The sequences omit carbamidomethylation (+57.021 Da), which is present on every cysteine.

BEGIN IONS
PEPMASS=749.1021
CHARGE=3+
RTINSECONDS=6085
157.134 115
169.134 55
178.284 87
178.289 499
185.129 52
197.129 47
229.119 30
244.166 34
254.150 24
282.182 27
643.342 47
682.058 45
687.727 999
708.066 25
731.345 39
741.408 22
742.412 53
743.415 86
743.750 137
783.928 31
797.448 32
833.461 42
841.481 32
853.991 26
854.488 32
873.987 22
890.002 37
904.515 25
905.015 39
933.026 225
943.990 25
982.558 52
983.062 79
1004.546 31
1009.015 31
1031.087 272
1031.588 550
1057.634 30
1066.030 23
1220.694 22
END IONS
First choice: ALPVGTLLVELIYVVEAQAPK plus a sodium ion in place of a proton (+21.982 Da), site not determined
Assignment confidence: 0.90
Protein match: RNA polymerase-associated protein RapA (rapA, P60241) | Location: 808-828 | Species: Escherichia coli | Precursor neutral mass: 2244.284 Da
Assignments:
- a2, 157.134
- b2, 185.129
- y2, 244.166
- int. PVG, 254.150
- b3, 282.182
- y6, 643.342
- y19+++, 687.727
- y7, 742.412
- y14++, 797.448
- y8, 841.481
- y15++, 853.991
- y15++ isotope, 854.488
- y16++, 904.515
- y16++ isotope, 905.015
- y17++, 933.026
- y18++, 982.558
- y18++ isotope, 983.062
- y9, 1004.546
- y19++, 1031.087
- y19++ isotope, 1031.588

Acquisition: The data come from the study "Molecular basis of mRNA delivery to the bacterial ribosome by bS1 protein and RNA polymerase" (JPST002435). Biological source: Escherichia coli. The sample: fraction: peptide SEC fraction 7. Enzyme used for proteolysis: trypsin. The instrument in this experiment was Orbitrap Fusion Lumos; ions were fragmented by HCD.